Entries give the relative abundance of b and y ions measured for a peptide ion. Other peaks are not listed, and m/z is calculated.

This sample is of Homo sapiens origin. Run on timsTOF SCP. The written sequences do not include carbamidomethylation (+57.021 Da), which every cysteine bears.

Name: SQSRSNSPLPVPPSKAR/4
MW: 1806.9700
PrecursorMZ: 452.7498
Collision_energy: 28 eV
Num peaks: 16
216.098 32 b2
246.156 100 y2
279.672 62 y5(2+)
328.198 62 y6(2+)
374.173 50 b7(2+)
374.251 33 y3
459.231 17 b4
461.283 20 y4
527.767 27 b10(2+)
558.336 68 y5
655.389 92 y6
660.306 40 b6
747.338 32 b7
754.457 7 y7
851.510 14 y8
957.475 7 b9

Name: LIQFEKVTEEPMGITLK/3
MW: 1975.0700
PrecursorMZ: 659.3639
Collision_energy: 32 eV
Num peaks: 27
227.175 71 b2
260.197 47 y2
355.234 79 b3
361.245 44 y3
380.224 58 b6(2+)
380.225 89 y7(2+)
429.758 60 b7(2+)
474.329 15 y4
531.350 76 y5
609.326 69 y11(2+)
631.345 20 b5
662.391 8 y6
673.373 60 y12(2+)
737.895 57 y13(2+)
759.440 89 b6
759.443 100 y7
811.429 77 y14(2+)
858.508 46 b7
858.948 7 b15(2+)
875.458 64 y15(2+)
888.486 27 y8
932.000 39 y16(2+)
959.556 42 b8
1017.529 35 y9
1118.576 33 y10
1217.641 17 y11
1345.740 18 y12

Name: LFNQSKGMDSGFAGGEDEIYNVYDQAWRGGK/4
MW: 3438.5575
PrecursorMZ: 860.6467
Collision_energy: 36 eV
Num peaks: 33
261.156 73 y3
261.160 39 b2
375.203 45 b3
417.257 83 y4
503.261 47 b4
511.242 96 b9(2+)
540.765 77 y9(2+)
554.758 55 b10(2+)
583.269 37 b11(2+)
590.293 41 b5
590.299 85 y10(2+)
603.336 47 y5
656.803 100 b12(2+)
674.373 80 y6
692.322 23 b13(2+)
718.388 9 b6
720.832 46 b14(2+)
728.852 48 y12(2+)
785.394 52 y13(2+)
802.432 84 y7
813.865 43 b16(2+)
849.915 30 y14(2+)
907.429 18 y15(2+)
917.459 30 y8
992.441 64 b19(2+)
1000.461 27 y17(2+)
1021.477 45 b9
1028.972 45 y18(2+)
1064.490 35 y19(2+)
1080.522 39 y9
1138.024 40 y20(2+)
1165.531 46 b11
1166.535 10 y21(2+)

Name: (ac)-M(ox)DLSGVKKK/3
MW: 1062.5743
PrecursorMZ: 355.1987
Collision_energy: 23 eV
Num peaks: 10
251.689 61 y4(2+)
275.208 87 y2
280.200 72 y5(2+)
380.258 93 y7(2+)
403.303 43 y3
437.771 76 y8(2+)
459.242 100 b8(2+)
502.371 64 y4
559.393 33 y5
646.425 60 y6

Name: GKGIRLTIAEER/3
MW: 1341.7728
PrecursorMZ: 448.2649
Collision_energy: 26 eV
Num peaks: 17
304.162 12 y2
309.166 3 y5(2+)
363.735 13 b7(2+)
416.232 9 y7(2+)
433.204 8 y3
455.795 12 b9(2+)
494.283 11 y8(2+)
504.241 14 y4
512.330 8 b5
550.825 2 y9(2+)
579.336 100 y10(2+)
617.325 7 y5
625.414 7 b6
643.383 14 y11(2+)
718.373 8 y6
726.462 5 b7
831.457 8 y7

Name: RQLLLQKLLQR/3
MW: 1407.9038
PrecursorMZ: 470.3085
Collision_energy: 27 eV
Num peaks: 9
303.178 41 y2
398.251 100 b3
416.262 19 y3
511.335 60 b4
529.346 63 y4
553.874 57 b9(2+)
624.419 42 b5
752.478 49 b6
785.499 58 y6

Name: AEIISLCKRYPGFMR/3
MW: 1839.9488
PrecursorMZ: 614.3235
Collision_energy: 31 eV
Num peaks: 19
201.087 14 b2
314.171 14 b3
427.255 6 b4
510.249 11 y4
514.287 12 b5
527.784 17 y8(2+)
607.302 9 y5
607.800 12 y9(2+)
627.371 10 b6
664.342 21 y10(2+)
694.871 11 b12(2+)
707.858 100 y11(2+)
764.400 19 y12(2+)
770.365 15 y6
787.402 3 b7
820.942 27 y13(2+)
833.926 27 b14(2+)
885.463 21 y14(2+)
915.497 14 b8

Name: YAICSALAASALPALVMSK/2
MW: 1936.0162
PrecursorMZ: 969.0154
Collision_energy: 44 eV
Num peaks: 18
235.108 30 b2
348.192 75 b3
365.185 33 y3
464.254 100 y4
508.222 35 b4
595.254 57 b5
666.292 26 b6
745.428 51 y7
779.376 6 b7
850.413 18 b8
858.512 29 y8
921.450 18 b9
929.549 16 y9
1008.482 32 b10
1016.581 6 y10
1087.618 31 y11
1158.655 28 y12
1192.603 22 b12

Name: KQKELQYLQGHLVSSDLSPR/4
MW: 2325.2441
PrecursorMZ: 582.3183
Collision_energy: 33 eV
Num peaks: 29
257.161 24 b2
272.172 72 y2
359.204 73 y3
385.256 57 b3
459.756 33 b7(2+)
472.288 96 y4
487.269 8 y9(2+)
514.298 22 b4
555.799 89 y10(2+)
580.327 30 b9(2+)
584.309 62 y11(2+)
587.315 21 y5
627.382 42 b5
648.339 100 y12(2+)
674.347 47 y6
677.367 48 b11(2+)
704.881 51 y13(2+)
733.909 53 b12(2+)
755.441 45 b6
761.379 80 y7
783.444 39 b13(2+)
786.412 68 y14(2+)
826.960 31 b14(2+)
860.447 52 y8
918.504 41 b7
973.531 38 y9
1031.588 42 b8
1159.647 70 b9
1167.612 47 y11

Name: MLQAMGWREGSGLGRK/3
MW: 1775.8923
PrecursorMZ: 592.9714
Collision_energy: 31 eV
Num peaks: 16
245.132 46 b2
360.235 39 y3
373.190 44 b3
444.228 22 b4
473.319 27 y4
530.341 60 y5
573.312 21 y10(2+)
601.823 51 y11(2+)
667.343 46 y12(2+)
674.394 52 y7
702.862 100 y13(2+)
766.891 97 y14(2+)
803.437 31 y8
815.901 36 b15(2+)
823.433 36 y15(2+)
959.538 18 y9

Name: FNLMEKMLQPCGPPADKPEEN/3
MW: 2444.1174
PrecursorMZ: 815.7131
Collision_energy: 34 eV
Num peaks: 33
262.103 29 y2
262.119 35 b2
375.203 19 b3
450.209 16 y8(2+)
488.199 23 y4
498.735 29 y9(2+)
504.256 22 b8(2+)
506.243 21 b4
527.246 19 y10(2+)
568.286 24 b9(2+)
607.261 13 y11(2+)
616.294 29 y5
635.286 23 b5
655.788 100 y12(2+)
719.817 22 y13(2+)
725.338 21 b12(2+)
731.321 7 y6
763.381 8 b6
802.358 14 y7
822.391 11 b14(2+)
894.421 23 b7
899.411 30 y8
970.448 17 y17(2+)
996.463 3 y9
1007.505 3 b8
1035.968 10 y18(2+)
1053.485 3 y10
1092.510 12 y19(2+)
1092.518 16 b19(2+)
1135.564 16 b9
1213.515 14 y11
1310.568 12 y12
1438.627 3 y13